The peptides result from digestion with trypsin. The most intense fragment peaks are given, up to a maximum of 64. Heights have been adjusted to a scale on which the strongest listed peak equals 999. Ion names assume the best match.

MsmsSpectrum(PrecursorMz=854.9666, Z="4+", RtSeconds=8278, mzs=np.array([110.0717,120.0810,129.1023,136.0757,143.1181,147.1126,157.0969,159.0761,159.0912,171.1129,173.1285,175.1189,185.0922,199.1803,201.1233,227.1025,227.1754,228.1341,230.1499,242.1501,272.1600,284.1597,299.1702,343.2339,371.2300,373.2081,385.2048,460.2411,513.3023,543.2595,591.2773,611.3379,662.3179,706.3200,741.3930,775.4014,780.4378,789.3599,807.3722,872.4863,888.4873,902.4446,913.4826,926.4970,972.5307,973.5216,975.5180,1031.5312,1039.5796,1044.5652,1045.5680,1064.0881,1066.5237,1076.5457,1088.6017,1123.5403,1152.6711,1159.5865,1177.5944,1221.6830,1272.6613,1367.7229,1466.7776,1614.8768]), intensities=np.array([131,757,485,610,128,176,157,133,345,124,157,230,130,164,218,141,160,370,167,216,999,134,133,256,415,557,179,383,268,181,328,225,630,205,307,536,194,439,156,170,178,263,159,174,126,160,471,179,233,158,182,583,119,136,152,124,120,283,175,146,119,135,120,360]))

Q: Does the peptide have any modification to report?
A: Yes - carbamidomethylation on C8.

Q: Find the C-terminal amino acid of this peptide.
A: Lysine, K.

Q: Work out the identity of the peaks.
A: 147.1126 y1; 373.2081 y3; 460.2411 y4; 591.2773 y5; 662.3179 y6; 775.4014 y7; 888.4873 y8; 975.5180 y9; 1088.6017 y10; 1614.8768 y15; 1064.0881 y20(2+); 926.4970 y25(3+); 159.0761 b2; 272.1600 b3; 371.2300 b4; 913.4826 b9; 1076.5457 b10; 1177.5944 b11; 1044.5652 b20(2+); 129.1023 y1-18; 1466.7776 y27-17(2+); 1159.5865 b11-18; 1272.6613 b12-18; 343.2339 a4; 143.1181 int(GL-28); 157.0969 int(PS-28); 171.1129 int(GL); 173.1285 int(VT-28); 185.0922 int(PS); 199.1803 int(LL-28); 201.1233 int(VT); 227.1025 int(PE); 227.1754 int(LL); 230.1499 int(TK); 242.1501 int(QL); 284.1597 int(PSV); 513.3023 int(PSVTK); 543.2595 int(PTAC[+57.0215]L); 706.3200 int(PTAC[+57.0215]LY); 136.0757 imm Y

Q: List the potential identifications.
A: {"TGLVPTAC[+57.0215]LYTIPSVTKPSTQLLSLLAMSPEK": 0.99}

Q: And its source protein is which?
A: Unconventional myosin-VIIb (Myo7b, Q99MZ6), residues 1551 to 1582.

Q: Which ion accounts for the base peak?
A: m/z 272.1600 is identified as b3, representing the first 3 residues (TGL), charge 1+.

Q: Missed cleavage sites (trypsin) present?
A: Zero.

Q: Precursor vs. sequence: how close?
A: The mass error is +0.8 ppm, as the calculated m/z is 854.9659.